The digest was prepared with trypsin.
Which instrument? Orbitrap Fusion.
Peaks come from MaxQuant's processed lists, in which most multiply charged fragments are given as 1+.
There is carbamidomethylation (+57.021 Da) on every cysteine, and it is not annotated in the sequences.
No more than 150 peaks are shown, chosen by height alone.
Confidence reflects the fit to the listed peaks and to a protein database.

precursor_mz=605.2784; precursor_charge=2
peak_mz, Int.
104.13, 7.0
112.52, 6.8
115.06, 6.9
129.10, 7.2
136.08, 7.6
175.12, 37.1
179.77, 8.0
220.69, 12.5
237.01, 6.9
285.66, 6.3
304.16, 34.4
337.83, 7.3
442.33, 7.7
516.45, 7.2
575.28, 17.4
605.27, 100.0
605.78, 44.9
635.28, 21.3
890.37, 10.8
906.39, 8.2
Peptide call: YRAEDAAEER, probability 90%
Precursor error: +0.1 ppm
Explained intensity: 37%
Precursor neutral mass: 1208.542 Da
Stretches of unproven order: Y1-R2, A3-D5, A6-E8
Peak labels: 175.12 y1, 304.16 y2, 575.28 y5, 890.37 y8, 635.28 b5, 906.39 b8, 136.08 imm(Y)